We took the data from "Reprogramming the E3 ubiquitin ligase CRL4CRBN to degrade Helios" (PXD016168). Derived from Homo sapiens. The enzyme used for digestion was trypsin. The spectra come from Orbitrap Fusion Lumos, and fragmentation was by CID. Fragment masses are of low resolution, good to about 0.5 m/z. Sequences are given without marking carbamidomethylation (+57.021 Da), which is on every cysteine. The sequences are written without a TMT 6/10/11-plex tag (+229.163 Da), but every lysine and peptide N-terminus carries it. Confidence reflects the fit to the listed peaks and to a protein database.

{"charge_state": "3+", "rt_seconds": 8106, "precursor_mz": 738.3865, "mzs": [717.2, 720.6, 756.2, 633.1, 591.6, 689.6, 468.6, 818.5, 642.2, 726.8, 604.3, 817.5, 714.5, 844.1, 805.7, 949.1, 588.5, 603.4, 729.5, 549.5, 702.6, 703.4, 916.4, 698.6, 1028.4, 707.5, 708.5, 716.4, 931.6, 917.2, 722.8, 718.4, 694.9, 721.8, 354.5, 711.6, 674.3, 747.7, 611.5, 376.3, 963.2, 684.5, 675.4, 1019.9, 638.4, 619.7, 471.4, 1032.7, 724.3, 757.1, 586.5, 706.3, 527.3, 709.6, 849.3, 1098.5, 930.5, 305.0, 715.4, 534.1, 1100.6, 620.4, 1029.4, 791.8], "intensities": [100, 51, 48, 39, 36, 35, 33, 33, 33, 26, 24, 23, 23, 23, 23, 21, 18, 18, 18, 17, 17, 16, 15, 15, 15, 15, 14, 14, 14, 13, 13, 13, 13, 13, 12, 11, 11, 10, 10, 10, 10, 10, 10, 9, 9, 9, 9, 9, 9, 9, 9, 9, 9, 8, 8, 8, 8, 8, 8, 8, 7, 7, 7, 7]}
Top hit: Q(deam)IHVIDMDTIDVSNLNR (confidence 0.25) / QIHVIDMDTIDVSN(deam)LNR (confidence 0.20) / QIHVIDMDTIDVSNLN(deam)R (confidence 0.15)
Too few site-determining ions to place the modification firmly.
Measured neutral mass: 2212.138 Da
Ions assigned under the best match: b8^2 or b3-18 (591.6) | y5 (603.4) | b9^2 (642.2) | y6-18 (684.5) | y6 (702.6) | b11^2 (756.2) | y7 (817.5) | y8 (930.5) | b15^2 (963.2)